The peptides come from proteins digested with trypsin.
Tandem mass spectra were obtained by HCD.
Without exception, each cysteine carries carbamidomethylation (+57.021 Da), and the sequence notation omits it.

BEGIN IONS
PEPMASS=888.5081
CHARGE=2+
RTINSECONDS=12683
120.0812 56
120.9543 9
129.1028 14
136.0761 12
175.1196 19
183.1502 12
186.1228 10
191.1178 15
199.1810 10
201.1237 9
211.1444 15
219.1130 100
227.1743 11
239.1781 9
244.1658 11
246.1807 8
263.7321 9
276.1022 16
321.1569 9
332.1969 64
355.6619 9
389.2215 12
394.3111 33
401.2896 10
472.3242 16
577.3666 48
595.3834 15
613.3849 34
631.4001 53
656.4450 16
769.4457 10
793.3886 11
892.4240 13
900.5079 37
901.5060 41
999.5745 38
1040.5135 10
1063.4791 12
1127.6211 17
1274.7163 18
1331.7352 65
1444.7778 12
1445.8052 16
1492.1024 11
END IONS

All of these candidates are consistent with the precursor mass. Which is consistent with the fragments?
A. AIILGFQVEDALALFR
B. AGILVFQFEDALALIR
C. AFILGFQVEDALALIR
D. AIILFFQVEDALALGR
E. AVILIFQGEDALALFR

Candidate C, AFILGFQVEDALALIR. How many b and y ions match? 1 for A, 5 for B, 11 for C, 1 for D and 1 for E.

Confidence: 99%
What each peak is: {"y1": 175.1196, "y3": 401.2896, "y4": 472.3242, "y6": 656.4450, "y8": 900.5079, "y9": 999.5745, "y10": 1127.6211, "y11": 1274.7163, "y12": 1331.7352, "b2": 219.1130, "b3": 332.1969, "a2": 191.1178, "int(IL-CO)": 199.1810, "int(IL)": 227.1743, "immonium F": 120.0812, "y8 13C": 901.5060}